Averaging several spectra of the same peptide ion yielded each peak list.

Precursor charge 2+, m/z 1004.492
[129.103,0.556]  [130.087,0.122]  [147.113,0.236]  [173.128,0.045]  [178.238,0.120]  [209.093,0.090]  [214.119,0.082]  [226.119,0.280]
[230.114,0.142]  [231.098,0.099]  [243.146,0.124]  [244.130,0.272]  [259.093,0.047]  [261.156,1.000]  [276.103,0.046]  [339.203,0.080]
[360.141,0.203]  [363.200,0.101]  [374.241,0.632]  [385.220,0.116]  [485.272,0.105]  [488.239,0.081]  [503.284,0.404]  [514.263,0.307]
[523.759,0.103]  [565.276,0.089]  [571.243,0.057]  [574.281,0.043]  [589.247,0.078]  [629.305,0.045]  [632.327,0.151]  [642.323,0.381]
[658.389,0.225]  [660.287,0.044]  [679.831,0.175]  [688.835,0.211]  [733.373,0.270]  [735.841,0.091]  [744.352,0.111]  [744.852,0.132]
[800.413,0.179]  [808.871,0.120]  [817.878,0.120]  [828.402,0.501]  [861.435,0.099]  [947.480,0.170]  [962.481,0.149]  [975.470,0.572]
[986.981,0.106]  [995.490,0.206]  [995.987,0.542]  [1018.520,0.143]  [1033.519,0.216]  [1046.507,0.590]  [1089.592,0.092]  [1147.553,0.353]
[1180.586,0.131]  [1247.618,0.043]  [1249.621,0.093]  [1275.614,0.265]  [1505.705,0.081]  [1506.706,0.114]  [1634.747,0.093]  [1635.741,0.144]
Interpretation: REVEQWFATQTEELNK
Assignment confidence: 0.99
Other candidates: none close
Modifications: none
Chemical formula: C88H134N24O30
Bond coverage: 13 of 15
Fragment ions: y1-H2O 129.103; y1-NH3 130.087; y1 147.113; int(TQ) 230.114; int(TE) 231.098; y2-H2O 243.146; y2-NH3 244.130; int(EE) 259.093; y2 261.156; int(TEE) 360.141; y3 374.241; b3 385.220; y4-H2O 485.272; y4 503.284; b4 514.263; b8++ 523.759; b9-H2O++ 565.276; b9++ 574.281; b10-H2O++ 629.305; y5 632.327; b5 642.323; b11-H2O++ 679.831; b11++ 688.835; y6 733.373; b12-H2O++ 744.352; b12-H2O++ 13C 744.852; a6 800.413; b13-H2O++ 808.871; b13++ 817.878; b6 828.402; y7 861.435; a7 947.480; y8 962.481; b7 975.470; p-H2O++ 995.490; p-NH3++ 995.987; a8 1018.520; y9 1033.519; b8 1046.507; b9 1147.553; y10 1180.586; a10 1247.618; b10 1275.614; b12 1505.705; b12 13C 1506.706; b13 1634.747; b13 13C 1635.741

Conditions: The biological material was derived from Homo sapiens. Fragmentation = HCD.